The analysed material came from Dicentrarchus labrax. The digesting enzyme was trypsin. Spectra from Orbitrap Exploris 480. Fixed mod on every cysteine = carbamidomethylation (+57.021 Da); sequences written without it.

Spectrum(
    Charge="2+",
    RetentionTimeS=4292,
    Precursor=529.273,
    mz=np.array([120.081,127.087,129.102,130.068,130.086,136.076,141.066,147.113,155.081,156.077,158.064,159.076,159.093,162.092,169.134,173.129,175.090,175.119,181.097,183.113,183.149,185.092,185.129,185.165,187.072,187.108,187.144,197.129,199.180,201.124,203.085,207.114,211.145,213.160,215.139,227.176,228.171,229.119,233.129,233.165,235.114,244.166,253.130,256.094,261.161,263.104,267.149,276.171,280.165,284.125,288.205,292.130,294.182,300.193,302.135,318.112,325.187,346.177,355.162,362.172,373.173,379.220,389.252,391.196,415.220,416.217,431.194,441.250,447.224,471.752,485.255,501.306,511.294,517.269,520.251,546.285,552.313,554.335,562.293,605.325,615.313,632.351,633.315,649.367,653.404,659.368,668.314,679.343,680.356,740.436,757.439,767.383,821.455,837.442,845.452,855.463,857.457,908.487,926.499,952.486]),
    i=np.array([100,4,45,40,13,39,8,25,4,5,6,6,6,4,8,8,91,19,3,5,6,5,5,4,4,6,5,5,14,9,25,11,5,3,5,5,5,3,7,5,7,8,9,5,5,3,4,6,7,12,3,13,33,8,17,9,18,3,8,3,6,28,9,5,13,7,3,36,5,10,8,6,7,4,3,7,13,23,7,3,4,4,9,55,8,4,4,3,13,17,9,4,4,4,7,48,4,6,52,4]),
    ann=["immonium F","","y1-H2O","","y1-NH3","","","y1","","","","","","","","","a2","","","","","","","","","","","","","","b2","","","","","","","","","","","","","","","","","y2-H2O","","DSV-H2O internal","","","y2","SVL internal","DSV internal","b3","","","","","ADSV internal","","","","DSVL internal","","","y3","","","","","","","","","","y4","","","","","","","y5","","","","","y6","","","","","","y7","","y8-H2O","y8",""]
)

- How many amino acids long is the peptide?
  9 residues in total.

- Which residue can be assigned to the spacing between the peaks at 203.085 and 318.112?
  A gap of 115.027 fits aspartate (D), residue mass 115.027.

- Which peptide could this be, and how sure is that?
  MADSVLFFK
How sure: 0.99
Close rivals: none close

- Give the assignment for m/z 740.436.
  The peak at m/z 740.436 is the ion y6, which here means the last 6 residues (SVLFFK), charge 1+.

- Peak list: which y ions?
  y1, y2, y3, y4, y5, y6, y7 and y8.

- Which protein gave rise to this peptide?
  Hemopexin (hpxb, A0A8C4HWD1), residues 171 to 179 (not unique: other genes encoding it, 1).

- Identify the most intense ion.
  The annotation at m/z 120.081 is immonium F, which stands for the immonium ion of phenylalanine.